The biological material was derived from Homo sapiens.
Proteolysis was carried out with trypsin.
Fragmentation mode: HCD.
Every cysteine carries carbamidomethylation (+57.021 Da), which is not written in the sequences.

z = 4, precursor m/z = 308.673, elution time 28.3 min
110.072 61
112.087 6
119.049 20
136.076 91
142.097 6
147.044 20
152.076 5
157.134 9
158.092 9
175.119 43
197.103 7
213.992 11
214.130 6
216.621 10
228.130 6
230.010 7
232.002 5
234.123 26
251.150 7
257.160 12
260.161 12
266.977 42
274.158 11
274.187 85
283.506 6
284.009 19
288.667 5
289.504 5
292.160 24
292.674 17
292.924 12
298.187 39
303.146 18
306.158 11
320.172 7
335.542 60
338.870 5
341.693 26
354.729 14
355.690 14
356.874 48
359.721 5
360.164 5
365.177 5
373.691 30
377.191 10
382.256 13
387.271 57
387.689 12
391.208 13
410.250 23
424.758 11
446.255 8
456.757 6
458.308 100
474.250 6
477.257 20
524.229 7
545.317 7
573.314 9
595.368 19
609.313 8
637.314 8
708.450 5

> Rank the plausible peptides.
1. YRGM[Oxidation]LHALVR (almost certain, 99%)

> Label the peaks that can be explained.
458.308: y4; 136.076: Imm-Y; 274.187: y2; 110.072: Imm-H; 387.271: y3; 356.874: y9^3; 175.119: y1; 298.187: y5^2; 595.368: y5; 303.146: b2-17; 292.674: p-64^4; 354.729: y6^2; 257.160: y2-17; 387.689: b6^2; 292.924: p-64^4 isotope; 424.758: y8-64^2; 377.191: b3; 573.314: b5-64; 158.092: y1-17; 637.314: b5; 609.313: a5; 524.229: b4; 320.172: b2; 251.150: internal LH; 112.087: Imm-R-17; 474.250: internal RGM[Oxidation]L; 456.757: y8^2; 214.130: internal RG; 152.076: b2-17^2; 708.450: y6; 360.164: b3-17

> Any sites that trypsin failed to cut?
No cut occurred after R2, so the count is 1.

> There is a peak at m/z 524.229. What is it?
m/z 524.229 is due to b4, that is, the first 4 residues (YRGM), charge 1+.